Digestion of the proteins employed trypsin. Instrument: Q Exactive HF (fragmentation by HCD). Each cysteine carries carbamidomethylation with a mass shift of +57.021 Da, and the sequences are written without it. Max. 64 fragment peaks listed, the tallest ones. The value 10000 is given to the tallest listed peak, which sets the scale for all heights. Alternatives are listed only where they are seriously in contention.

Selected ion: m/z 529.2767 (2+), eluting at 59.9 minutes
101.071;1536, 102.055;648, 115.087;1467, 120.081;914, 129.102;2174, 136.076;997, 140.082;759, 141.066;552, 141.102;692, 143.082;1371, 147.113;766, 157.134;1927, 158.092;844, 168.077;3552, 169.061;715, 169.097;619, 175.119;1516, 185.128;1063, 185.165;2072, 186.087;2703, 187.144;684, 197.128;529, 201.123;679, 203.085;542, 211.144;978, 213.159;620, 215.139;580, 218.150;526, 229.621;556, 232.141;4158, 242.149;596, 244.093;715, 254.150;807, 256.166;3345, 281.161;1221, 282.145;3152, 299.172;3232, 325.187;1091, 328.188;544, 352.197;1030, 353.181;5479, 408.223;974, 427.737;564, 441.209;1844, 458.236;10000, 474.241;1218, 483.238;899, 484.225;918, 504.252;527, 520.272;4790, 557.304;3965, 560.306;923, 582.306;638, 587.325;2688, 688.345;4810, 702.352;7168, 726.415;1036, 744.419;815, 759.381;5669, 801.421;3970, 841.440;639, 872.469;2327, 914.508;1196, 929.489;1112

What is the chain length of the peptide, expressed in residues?
Number of residues: 10.

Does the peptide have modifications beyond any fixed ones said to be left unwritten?
None.

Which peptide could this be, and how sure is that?
QGLAMVPEGR (high, 99%)

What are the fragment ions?
- a1, 101.071
- imm. E, 102.055
- int. LA-CO, 157.134
- a2, 158.092
- b2-H2O, 168.077
- b2-NH3, 169.061
- y1, 175.119
- int. LA, 185.128
- b2, 186.087
- int. VP, 197.128
- int. AM, 203.085
- y2, 232.141
- int. GLA, 242.149
- b3-H2O, 281.161
- b3-NH3, 282.145
- b3, 299.172
- b4-H2O, 352.197
- b4-NH3, 353.181
- y4-NH3, 441.209
- y4, 458.236
- b5-H2O, 483.238
- b5-NH3, 484.225
- prec-H2O++, 520.272
- y5, 557.304
- b6-H2O, 582.306
- y6, 688.345
- y7, 759.381
- y8, 872.469
- y9, 929.489